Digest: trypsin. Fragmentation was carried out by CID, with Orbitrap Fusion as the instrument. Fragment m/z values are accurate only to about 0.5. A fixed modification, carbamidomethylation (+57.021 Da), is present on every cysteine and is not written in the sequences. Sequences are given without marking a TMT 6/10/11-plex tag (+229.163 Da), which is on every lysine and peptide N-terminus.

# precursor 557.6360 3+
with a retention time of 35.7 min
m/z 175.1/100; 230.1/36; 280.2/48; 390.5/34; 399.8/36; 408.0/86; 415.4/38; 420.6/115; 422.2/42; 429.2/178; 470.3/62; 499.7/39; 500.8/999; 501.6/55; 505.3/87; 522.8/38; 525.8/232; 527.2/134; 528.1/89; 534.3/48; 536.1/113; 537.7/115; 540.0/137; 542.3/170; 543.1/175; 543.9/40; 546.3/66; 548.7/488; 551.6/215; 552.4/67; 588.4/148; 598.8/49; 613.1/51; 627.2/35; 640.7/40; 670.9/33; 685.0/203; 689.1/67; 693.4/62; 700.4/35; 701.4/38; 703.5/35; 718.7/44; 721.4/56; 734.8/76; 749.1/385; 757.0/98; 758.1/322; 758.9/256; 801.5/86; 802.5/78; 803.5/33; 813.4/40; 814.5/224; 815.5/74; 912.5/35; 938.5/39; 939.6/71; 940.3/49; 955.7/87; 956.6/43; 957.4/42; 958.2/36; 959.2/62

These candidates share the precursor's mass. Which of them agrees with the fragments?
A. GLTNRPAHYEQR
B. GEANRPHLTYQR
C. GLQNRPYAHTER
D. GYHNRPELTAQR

The answer is GYHNRPELTAQR, option D.

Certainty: 98%
Marked peaks: 175.1 = y1 +R, 588.4 = y5, 814.5 = y7 +PE, 543.1 = y9 2+ +NR, 701.4 = b4, 429.2 = b5 2+ +R, 542.3 = b7 2+ +PE, 685.0 = b10 2+ +LTA, 749.1 = b11 2+ +Q, 408.0 = y7 2+ or y10 3+, 815.5 = y7 M+1